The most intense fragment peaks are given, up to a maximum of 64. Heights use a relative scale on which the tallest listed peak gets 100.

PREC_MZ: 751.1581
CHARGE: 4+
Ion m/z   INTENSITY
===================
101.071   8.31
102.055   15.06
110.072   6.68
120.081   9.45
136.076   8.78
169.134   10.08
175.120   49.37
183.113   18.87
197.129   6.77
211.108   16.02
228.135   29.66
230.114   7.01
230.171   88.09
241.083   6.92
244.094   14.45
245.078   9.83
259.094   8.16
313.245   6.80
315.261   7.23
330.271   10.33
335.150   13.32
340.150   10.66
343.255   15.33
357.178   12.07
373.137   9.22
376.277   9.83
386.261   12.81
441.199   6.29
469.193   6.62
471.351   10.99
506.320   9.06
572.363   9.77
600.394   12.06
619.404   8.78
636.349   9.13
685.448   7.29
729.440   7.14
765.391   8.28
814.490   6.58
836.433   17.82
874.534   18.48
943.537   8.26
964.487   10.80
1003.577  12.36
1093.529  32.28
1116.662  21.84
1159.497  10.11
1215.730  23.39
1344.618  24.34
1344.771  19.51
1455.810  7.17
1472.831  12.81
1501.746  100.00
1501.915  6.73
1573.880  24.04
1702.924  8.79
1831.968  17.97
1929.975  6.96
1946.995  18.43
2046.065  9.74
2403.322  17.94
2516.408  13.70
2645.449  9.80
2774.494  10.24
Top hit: LNEELK[TMT6plex]VDEETQEVLENLK[TMT6plex]DR
Chance of being right: 0.99
PTMs: a TMT 6/10/11-plex tag on K6 and a TMT 6/10/11-plex tag on K19 | Calculated mass: 3000.6021 Da | Explained intensity: 54% | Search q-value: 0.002 | Neutral mass: 3000.603 Da | Order not shown by the fragments: L1-N2, N17-D20
Ion assignments: 101.071 = imm. Q | 102.055 = imm. E | 175.120 = y1+ | 211.108 = b2-NH3+ | 228.135 = b2+ | 230.171 = tag ion | 340.150 = b3-NH3+ | 357.178 = b3+ | 373.137 = int. NEE | 469.193 = b4-NH3+ | 572.363 = int. K[TMT6plex]VD | 600.394 = int. ELK[TMT6plex] | 685.448 = int. LK[TMT6plex]VD | 729.440 = int. EELK[TMT6plex] | 874.534 = y5+ | 1003.577 = y6+ | 1116.662 = y7+ | 1215.730 = y8+ | 1344.771 = y9+ | 1455.810 = y10-NH3+ | 1472.831 = y10+ | 1573.880 = y11+ | 1702.924 = y12+ | 1831.968 = y13+ | 1929.975 = y14-NH3+ | 1946.995 = y14+ | 2046.065 = y15+ | 2403.322 = y16+ | 2516.408 = y17+ | 2645.449 = y18+ | 2774.494 = y19+

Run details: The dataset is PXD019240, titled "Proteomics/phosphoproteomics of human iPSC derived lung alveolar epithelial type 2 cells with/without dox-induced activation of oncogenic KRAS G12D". This one is from Homo sapiens. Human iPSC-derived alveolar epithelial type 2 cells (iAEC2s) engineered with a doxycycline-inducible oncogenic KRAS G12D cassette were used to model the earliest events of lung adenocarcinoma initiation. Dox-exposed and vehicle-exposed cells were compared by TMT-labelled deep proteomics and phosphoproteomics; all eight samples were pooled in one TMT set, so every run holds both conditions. Digestion protease: trypsin. The instrument in this experiment was Q Exactive HF-X. The software merged each recognised isotope cluster into one peak at charge 1.